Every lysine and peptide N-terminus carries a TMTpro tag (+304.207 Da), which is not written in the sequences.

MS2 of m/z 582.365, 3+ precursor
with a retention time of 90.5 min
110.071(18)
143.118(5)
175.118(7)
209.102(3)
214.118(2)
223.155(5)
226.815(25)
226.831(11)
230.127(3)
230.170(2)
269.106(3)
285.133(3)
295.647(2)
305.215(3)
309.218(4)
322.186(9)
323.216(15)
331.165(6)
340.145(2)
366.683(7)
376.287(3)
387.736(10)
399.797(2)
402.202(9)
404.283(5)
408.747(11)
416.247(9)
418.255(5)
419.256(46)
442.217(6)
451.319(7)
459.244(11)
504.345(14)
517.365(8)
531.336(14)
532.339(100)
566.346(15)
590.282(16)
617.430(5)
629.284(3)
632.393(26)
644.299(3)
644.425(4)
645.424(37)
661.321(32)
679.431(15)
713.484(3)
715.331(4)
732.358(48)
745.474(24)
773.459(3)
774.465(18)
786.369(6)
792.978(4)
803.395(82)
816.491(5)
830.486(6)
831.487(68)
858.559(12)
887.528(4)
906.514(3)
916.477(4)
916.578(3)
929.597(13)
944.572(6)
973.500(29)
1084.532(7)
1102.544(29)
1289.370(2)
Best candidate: VLDLIAHIS[Formyl]K
ID confidence: 90%
Other possibilities: -
PTMs: formylation on S9 | Matched intensity: 18% | Bonds covered: 9 of 9 | Observed mass: 1744.073 Da | Stretches of unproven order: none
Peak labels: [(451.319, "y(1)"), (566.346, "y(2)"), (679.431, "y(3)"), (816.491, "y(4)"), (408.747, "y(4)(2+)"), (887.528, "y(5)"), (404.283, "b(1)"), (517.365, "b(2)"), (632.393, "b(3)"), (745.474, "b(4)"), (858.559, "b(5)"), (929.597, "b(6)"), (376.287, "a(1)"), (110.071, "imm(H)"), (305.215, "whole tag")]

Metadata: The protease here was trypsin. Measurements were performed with Orbitrap Fusion Lumos as the instrument.